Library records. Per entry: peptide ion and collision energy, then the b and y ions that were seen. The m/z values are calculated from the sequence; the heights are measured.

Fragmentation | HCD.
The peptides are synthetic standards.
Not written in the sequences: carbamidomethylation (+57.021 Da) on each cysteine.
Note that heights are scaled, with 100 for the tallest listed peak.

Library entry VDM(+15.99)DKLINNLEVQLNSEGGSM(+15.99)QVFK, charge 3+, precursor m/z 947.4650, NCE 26
147.113,23 [y1];
294.181,49 [y2];
362.138,9 [b3];
393.250,14 [y3];
477.165,16 [b4];
521.308,11 [y4];
530.261,26 [b9^2];
586.803,27 [b10^2];
605.260,9 [b5];
651.324,52 [b11^2];
668.344,14 [y5];
700.858,25 [b12^2];
718.344,12 [b6];
755.376,11 [y6];
764.887,23 [b13^2];
812.397,14 [y7];
821.429,28 [b14^2];
831.428,43 [b7];
869.419,100 [y8];
945.471,17 [b8];
948.462,12 [y17^2];
998.461,45 [y9];
1059.514,29 [b9];
1085.493,62 [y10];
1172.598,23 [b10];
1199.536,79 [y11];
1301.641,42 [b11];
1312.620,50 [y12];
1400.709,33 [b12];
1440.679,37 [y13];
1528.768,10 [b13];
1539.747,16 [y14]

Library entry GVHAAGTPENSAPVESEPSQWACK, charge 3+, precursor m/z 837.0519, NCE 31
147.113,8 [y1];
157.097,4 [b2];
307.143,17 [y2];
378.181,16 [y3];
438.705,18 [y7^2];
467.723,6 [b10^2];
503.227,2 [y8^2];
511.239,13 [b11^2];
546.757,6 [b12^2];
564.260,22 [y4];
595.283,8 [b13^2];
644.818,3 [b14^2];
692.318,5 [y5];
709.324,33 [y12^2];
709.339,33 [b15^2];
744.843,3 [y13^2];
779.350,8 [y6];
788.359,2 [y14^2];
876.403,100 [y7];
934.438,12 [b10];
1005.446,14 [y8];
1021.470,13 [b11];
1092.478,90 [y9];
1092.507,90 [b12];
1221.521,25 [y10];
1288.628,6 [b14];
1320.589,9 [y11];
1417.642,27 [y12];
1417.671,27 [b15];
1633.745,2 [b17]

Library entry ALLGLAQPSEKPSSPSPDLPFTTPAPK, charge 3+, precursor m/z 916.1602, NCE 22
147.113,5 [y1];
185.128,7 [b2];
244.166,8 [y2];
355.234,21 [b4];
412.255,6 [y4];
468.318,16 [b5];
539.355,18 [b6];
592.322,17 [y11^2];
667.414,36 [b7];
684.364,30 [y13^2];
690.380,5 [b14^2];
819.922,9 [y16^2];
830.949,7 [b17^2];
858.472,26 [y8];
883.970,10 [y17^2];
888.462,18 [b18^2];
971.556,7 [y9];
1040.533,100 [y20^2];
1104.563,24 [y21^2];
1140.081,34 [y22^2];
1216.639,10 [b24^2];
1281.676,11 [y25^2];
1379.753,8 [b14]

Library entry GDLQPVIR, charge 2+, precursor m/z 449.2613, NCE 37
173.056,4 [b2];
175.119,17 [y1];
242.666,3 [y4^2];
286.140,7 [b3];
288.203,5 [y2];
387.271,4 [y3];
484.324,100 [y4];
612.383,11 [y5];
725.467,4 [y6]

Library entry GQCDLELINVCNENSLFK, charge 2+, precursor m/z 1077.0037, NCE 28
147.113,6 [y1];
186.087,12 [b2];
294.181,11 [y2];
346.118,7 [b3];
407.265,5 [y3];
461.145,11 [b4];
494.297,9 [y4];
574.229,17 [b5];
608.340,11 [y5];
703.272,22 [b6];
737.383,6 [y6];
816.356,26 [b7];
851.426,12 [y7];
929.440,18 [b8];
1011.456,49 [y8];
1043.483,1 [b9];
1110.525,24 [y9];
1142.551,6 [b10];
1224.568,100 [y10];
1337.652,51 [y11];
1450.736,35 [y12];
1579.778,18 [y13];
1692.863,4 [y14];
1807.890,2 [y15]

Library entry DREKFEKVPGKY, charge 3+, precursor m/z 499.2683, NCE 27
182.081,50 [y1];
232.629,4 [y4^2];
272.135,2 [b2];
282.163,1 [y5^2];
310.176,11 [y2];
338.674,7 [b5^2];
346.211,3 [y6^2];
367.198,6 [y3];
401.178,4 [b3];
403.196,8 [b6^2];
410.732,2 [y7^2];
464.250,74 [y4];
467.243,48 [b7^2];
484.266,14 [y8^2];
516.777,100 [b8^2];
529.273,12 [b4];
548.313,2 [y9^2];
563.319,16 [y5];
565.304,7 [b9^2];
593.814,28 [b10^2];
657.862,54 [b11^2];
676.341,4 [b5];
691.414,5 [y6];
805.384,9 [b6];
820.456,3 [y7];
933.479,4 [b7];
1032.547,16 [b8]

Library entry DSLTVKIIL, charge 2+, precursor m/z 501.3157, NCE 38
132.102,100 [y1];
203.066,73 [b2];
245.186,29 [y2];
316.150,25 [b3];
417.198,49 [b4];
486.365,39 [y4];
516.266,19 [b5];
585.433,18 [y5];
644.361,11 [b6];
686.481,16 [y6];
757.445,96 [b7]

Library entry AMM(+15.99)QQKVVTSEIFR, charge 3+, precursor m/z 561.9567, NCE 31
175.119,11 [y1];
203.085,13 [b2];
322.187,8 [y2];
326.177,2 [y5^2];
350.120,7 [b3];
367.670,11 [b6^2];
376.701,4 [y6^2];
417.204,9 [b7^2];
426.235,1 [y7^2];
435.271,19 [y3];
466.738,2 [b8^2];
478.179,4 [b4];
539.816,4 [y9^2];
564.314,20 [y4];
603.846,1 [y10^2];
606.237,13 [b5];
651.346,49 [y5];
667.875,3 [y11^2];
734.332,14 [b6];
741.393,38 [y12^2];
752.394,100 [y6];
806.913,4 [y13^2];
833.401,24 [b7];
851.462,41 [y7];
932.469,5 [b8];
950.531,10 [y8];
1078.625,4 [y9];
1206.684,2 [y10]

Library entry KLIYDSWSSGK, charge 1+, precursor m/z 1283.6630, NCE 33
147.113,2 [y1];
204.134,9 [y2];
242.186,6 [b2];
291.166,27 [y3];
355.270,22 [b3];
378.198,38 [y4];
518.334,18 [b4];
564.278,33 [y5];
633.361,35 [b5];
651.310,100 [y6];
720.393,31 [b6];
766.337,52 [y7];
906.472,49 [b7];
929.400,60 [y8];
993.504,29 [b8];
1042.484,27 [y9];
1080.536,13 [b9];
1137.557,12 [b10];
1155.568,26 [y10]

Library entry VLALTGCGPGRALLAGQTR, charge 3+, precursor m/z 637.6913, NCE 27
213.160,27 [b2];
284.197,22 [b3];
397.281,3 [b4];
461.247,4 [y4];
498.329,2 [b5];
532.284,5 [y5];
570.336,4 [y11^2];
598.847,8 [y12^2];
645.368,5 [y6];
678.862,6 [y13^2];
707.373,40 [y14^2];
757.896,68 [y15^2];
814.438,29 [y16^2];
849.957,100 [y17^2];
906.499,8 [y18^2]